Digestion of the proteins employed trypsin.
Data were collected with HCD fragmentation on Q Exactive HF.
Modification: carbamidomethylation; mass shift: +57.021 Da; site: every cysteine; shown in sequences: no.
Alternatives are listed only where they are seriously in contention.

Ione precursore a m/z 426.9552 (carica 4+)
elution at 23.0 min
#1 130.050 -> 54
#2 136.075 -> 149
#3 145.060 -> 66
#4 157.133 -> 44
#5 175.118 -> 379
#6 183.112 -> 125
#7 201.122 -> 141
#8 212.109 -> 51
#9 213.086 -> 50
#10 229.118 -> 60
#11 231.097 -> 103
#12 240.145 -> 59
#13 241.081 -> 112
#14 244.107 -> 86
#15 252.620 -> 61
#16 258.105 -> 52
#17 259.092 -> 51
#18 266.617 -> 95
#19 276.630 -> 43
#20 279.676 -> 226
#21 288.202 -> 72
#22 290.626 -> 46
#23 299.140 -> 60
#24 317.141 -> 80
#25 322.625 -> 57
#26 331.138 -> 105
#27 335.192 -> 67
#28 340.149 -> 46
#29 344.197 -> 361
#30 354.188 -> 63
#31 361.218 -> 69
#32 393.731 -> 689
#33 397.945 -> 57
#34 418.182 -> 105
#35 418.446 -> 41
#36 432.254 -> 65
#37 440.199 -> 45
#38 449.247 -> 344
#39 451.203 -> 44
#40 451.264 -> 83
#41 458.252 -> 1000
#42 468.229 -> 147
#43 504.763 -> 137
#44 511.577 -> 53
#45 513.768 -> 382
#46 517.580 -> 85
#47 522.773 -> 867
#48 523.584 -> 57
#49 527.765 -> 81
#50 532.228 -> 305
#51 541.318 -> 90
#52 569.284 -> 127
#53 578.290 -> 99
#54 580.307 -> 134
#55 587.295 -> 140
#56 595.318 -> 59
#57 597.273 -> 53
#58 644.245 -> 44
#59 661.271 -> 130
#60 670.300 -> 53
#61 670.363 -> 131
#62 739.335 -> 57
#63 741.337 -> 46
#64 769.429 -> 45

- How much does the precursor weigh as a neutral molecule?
  By the relation M = (m/z − 1.00728) × 4, M is 1703.792 Da.

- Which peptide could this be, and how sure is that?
  M[+15.9949]RNNEEEVENLRR
How sure: very high, 99%

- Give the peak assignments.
    458.252 y_7++
  522.773 y_8++
  393.731 y_6++
  513.768 y_8-H2O++
  175.118 y_1
  344.197 y_5++
  449.247 y_7-H2O++
  532.228 b_4
  279.676 y_4++
  468.229 b_4-CH4SO
  201.122 int(EV-CO)
  587.295 y_9++
  670.363 y_5-NH3
  661.271 b_5
  241.081 int(EE-H2O)
  418.182 b_3
  331.138 b_5++
  231.097 int(EE-CO)
  578.290 y_9-H2O++
  266.617 b_4++
  541.318 y_4-NH3
  335.192 y_5-H2O++
  354.188 b_3-CH4SO
  229.118 int(EV)
  240.145 b_2-CH4SO
  322.625 b_5-NH3++
  597.273 b_5-CH4SO
  258.105 b_4-NH3++
  259.092 int(EE)
  769.429 y_6-NH3
  644.245 b_5-NH3

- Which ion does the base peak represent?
  The peak at m/z 458.252 comes from y_7++, that is, the last 7 residues (EVENLRR), charge 2+.

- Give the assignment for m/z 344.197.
  The peak at m/z 344.197 is the ion y_5++, which here means the last 5 residues (ENLRR), charge 2+.

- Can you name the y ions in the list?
  y1, y4, y5, y6, y7, y8 and y9.